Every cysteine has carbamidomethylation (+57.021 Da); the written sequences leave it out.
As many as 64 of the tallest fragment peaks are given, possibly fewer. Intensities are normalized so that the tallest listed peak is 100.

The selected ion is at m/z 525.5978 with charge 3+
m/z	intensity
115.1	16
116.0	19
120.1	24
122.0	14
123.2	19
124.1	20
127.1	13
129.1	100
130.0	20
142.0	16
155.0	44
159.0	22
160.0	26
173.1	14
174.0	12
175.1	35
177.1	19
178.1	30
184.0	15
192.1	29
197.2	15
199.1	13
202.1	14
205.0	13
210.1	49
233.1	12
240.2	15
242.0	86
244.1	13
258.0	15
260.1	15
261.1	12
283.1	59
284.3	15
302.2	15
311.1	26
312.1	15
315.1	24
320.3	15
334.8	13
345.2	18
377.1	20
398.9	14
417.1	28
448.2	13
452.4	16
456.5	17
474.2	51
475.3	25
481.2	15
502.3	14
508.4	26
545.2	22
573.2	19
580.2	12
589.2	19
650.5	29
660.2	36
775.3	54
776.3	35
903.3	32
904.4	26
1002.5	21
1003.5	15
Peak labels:
175.1,y1
345.2,y3
173.1,y3^2
474.2,y4
589.2,y5
660.2,y6
775.3,y7
903.3,y8
452.4,y8^2
1002.5,y9
580.2,y11^2
155.0,b2
417.1,b4
573.2,b6
127.1,a2
545.2,a6
120.1,F immonium
776.3,y7 M+1
1003.5,y9 M+1
Peptide candidates: {"PGFDGVVKDADEAVR": 0.99}
Modified residues: none; Molecular formula: C68H107N19O24; Precursor mass error: -1.3 ppm; Protein match: Propionyl-CoA carboxylase alpha chain, mitochondrial (Pcca, A0A8I6A8G9); Residues: 204-218

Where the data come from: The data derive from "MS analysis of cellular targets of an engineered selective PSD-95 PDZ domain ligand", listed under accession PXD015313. Sample species: Rattus norvegicus. The study engineers a paralog-selective ligand for the PDZ domains of PSD-95 by fusing a phage-display-selected fibronectin domain (Xph20) to a PDZ-binding motif (ETWV). Biotinylated Xph20-ETWV, a naive-scaffold fusion (Xph0-ETWV) and a non-binding control (mScarlet-I) were used as baits in pull-downs from rat brain lysate, in triplicate, and bound proteins were identified by LC-MS/MS. Experimental condition: strain: Sprague-Dawley; material: brain lysate pull-down; extract: streptavidin pull-down, in-gel tryptic digest. The digest was prepared with trypsin. Instrument and fragmentation method: Orbitrap Fusion Lumos, HCD. The fragment scans are low resolution (about ±0.5 m/z).